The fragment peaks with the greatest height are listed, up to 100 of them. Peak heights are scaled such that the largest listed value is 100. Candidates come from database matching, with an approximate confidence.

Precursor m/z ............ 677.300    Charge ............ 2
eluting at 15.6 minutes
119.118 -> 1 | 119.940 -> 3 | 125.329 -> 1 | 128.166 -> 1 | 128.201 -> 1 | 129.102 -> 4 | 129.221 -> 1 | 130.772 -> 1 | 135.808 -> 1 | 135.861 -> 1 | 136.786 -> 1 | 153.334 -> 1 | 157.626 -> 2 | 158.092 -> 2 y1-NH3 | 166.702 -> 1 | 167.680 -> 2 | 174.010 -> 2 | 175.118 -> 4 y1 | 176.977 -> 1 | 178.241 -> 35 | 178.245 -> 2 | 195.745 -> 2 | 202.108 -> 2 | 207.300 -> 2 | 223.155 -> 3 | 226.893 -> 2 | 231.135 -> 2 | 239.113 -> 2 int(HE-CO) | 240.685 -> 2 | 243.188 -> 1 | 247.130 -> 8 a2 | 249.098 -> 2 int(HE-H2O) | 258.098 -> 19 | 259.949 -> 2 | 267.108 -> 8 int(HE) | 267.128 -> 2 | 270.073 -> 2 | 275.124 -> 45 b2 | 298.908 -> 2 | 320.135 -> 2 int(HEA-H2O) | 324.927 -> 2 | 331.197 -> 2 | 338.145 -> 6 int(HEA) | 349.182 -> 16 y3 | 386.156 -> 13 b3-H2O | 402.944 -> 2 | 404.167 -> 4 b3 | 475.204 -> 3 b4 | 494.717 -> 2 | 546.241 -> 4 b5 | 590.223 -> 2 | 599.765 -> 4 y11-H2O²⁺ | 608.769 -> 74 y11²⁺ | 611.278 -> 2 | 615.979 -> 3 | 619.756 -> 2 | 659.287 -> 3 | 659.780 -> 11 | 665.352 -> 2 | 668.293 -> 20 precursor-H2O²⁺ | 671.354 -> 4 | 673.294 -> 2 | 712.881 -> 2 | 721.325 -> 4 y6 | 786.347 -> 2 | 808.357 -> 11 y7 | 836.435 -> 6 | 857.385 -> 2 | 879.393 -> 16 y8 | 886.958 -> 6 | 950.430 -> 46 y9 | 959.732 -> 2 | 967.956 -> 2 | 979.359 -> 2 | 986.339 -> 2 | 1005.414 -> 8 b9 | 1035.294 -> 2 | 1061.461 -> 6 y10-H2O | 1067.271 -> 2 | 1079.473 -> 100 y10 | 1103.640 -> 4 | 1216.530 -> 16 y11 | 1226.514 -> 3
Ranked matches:
1. HHEAASWADSSR, 99%
Modified residues: none | Chemical formula: C56H80N20O20 | Theoretical neutral mass: 1352.5858 Da | Matched intensity: 71% | Neutral mass: 1352.585 Da | Stretches of unproven order: W7-D9

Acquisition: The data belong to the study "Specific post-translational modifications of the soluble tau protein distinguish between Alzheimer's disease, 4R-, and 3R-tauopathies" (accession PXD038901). The specimen is from Homo sapiens. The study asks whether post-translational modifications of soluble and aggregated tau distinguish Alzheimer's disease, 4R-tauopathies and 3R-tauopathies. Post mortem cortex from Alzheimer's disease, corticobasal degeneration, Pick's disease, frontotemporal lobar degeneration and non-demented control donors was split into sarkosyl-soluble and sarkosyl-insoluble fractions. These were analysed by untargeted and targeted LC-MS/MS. Sarkosyl fractionation of cortex; soluble tau immunoprecipitated (HJ8.7), insoluble pellet urea-solubilised; trypsin digestion; nanoLC C18, Orbitrap Fusion Lumos, DDA HCD for PTMs and SureQuant PRM with AQUA peptides for isoforms. The peptides result from digestion with trypsin. The mass spectrometer used was Orbitrap Fusion Lumos, with HCD as the fragmentation method.